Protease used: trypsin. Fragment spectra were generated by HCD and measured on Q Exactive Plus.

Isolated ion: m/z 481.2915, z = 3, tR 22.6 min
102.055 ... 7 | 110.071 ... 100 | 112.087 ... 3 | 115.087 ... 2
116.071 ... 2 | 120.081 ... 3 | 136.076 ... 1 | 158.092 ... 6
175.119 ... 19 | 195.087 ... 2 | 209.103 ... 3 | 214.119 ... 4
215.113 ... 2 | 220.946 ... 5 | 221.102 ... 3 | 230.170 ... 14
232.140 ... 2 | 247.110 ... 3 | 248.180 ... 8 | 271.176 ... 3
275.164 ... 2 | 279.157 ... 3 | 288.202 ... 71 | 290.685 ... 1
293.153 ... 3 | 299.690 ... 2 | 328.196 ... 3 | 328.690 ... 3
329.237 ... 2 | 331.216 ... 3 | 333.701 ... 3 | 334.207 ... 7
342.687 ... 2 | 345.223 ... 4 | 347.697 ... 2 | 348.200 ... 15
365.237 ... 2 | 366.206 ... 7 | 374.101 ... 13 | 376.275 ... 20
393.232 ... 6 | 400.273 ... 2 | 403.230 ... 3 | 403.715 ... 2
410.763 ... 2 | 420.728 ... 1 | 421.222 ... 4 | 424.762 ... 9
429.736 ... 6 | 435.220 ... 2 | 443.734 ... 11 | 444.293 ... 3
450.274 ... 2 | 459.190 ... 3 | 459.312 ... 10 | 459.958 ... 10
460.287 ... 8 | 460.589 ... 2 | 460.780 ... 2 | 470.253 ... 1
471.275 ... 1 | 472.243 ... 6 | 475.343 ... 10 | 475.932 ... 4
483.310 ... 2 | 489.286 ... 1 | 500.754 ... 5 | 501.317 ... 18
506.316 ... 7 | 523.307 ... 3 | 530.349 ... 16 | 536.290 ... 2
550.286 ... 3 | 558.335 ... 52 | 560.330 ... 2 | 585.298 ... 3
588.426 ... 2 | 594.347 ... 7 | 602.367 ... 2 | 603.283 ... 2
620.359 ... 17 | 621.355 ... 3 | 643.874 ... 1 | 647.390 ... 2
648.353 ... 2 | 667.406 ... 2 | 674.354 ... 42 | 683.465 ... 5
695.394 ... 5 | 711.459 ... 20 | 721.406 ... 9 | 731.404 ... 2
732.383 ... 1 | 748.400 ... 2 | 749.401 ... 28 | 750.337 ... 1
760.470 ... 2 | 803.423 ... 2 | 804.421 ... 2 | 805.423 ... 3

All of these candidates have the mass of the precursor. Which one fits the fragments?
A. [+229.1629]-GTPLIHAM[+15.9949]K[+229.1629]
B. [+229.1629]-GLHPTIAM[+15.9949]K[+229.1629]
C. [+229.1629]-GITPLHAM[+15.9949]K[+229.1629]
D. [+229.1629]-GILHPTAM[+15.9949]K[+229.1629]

[+229.1629]-GITPLHAM[+15.9949]K[+229.1629], candidate C.

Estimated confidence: 0.99
Assignments:
376.275	y1
523.307	y2
594.347	y3
731.404	y4
366.206	y4++
471.275	y6++
348.200	y7+++
400.273	b2
501.317	b3
711.459	b5
424.762	b6++
459.312	y2-CH4SO
530.349	y3-CH4SO
667.406	y4-CH4SO
334.207	y4-CH4SO++
483.310	b3-H2O
683.465	a5
459.958	prec-CH4SO+++
110.071	H immonium
230.170	whole tag